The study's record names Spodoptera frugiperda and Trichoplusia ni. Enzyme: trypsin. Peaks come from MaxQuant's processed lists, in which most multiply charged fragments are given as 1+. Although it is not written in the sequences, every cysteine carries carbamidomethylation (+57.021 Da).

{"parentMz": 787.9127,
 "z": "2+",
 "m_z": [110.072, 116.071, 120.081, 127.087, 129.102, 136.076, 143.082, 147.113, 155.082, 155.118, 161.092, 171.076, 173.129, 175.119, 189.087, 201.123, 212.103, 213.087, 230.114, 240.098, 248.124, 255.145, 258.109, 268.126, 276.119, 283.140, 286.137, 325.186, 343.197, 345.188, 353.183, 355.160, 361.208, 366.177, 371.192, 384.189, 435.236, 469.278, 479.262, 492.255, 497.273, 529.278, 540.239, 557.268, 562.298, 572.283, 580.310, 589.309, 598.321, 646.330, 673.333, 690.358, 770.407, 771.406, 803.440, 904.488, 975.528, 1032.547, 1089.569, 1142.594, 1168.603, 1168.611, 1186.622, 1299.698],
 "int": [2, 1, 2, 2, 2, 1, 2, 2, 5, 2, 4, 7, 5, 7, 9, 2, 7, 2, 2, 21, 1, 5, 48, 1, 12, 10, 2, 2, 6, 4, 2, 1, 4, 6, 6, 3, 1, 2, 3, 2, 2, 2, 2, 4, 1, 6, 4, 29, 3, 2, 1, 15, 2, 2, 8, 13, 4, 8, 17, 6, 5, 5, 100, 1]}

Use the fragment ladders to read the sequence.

The precursor at m/z 787.9127 with charge 2+ has a neutral mass of 1573.811 Da.

We read the y series from the C-terminus, starting from water plus a proton (19.018):
y1 175.119: +156.101 = R
y3 435.236: +260.117 = a gap that fits L/I + M(+15.99), or P + Y (order open)
y4 492.255: +57.019 = G
y5 589.309: +97.054 = P
y6 690.358: +101.049 = T
y7 803.440: +113.082 = L/I
y8 904.488: +101.048 = T
y9 975.528: +71.040 = A
y10 1032.547: +57.019 = G
y11 1089.569: +57.022 = G
y12 1186.622: +97.053 = P
y13 1299.698: +113.076 = L/I
Last y ion to MH+: 275.12 = a gap that fits F + Q, or K + M(+15.99) (order open)

Reading from the N-terminal end, the b series starts at a proton (1.007):
b2 189.087: +188.080 = a gap that fits G + M, or S + T (order open)
b3 276.119: +87.032 = S

These steps get as far as <188.080>SLPGGATLTPG<260.117>R, leaving the gaps open. I and L are not distinguished.

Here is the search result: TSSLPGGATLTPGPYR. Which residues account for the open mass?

188.080 Da is TS, whose residues add up to 188.080.
260.117 Da is PY, whose residues add up to 260.116.
The peptide's calculated mass is 1573.810 Da.

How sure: very strong
Ions assigned:
127.087: internal-PG-CO
136.076: immonium Y
155.082: internal-PG
161.092: a2
171.076: b2-H2O
173.129: internal-SL-CO
175.119: y1
189.087: b2
201.123: internal-SL
212.103: internal-PGG
230.114: internal-GAT
248.124: a3
258.109: b3-H2O
276.119: b3
283.140: internal-PGGA
325.186: internal-LPGG
343.197: internal-GATL
353.183: internal-TPGP
371.192: b4-H2O
384.189: internal-PGGAT
435.236: y3
479.262: y9-H2O²⁺
492.255: y4
497.273: internal-PGGATL
572.283: y5-NH3
589.309: y5
673.333: y6-NH3
690.358: y6
803.440: y7
904.488: y8
975.528: y9
1032.547: y10
1089.569: y11
1168.611: y12-H2O
1186.622: y12
1299.698: y13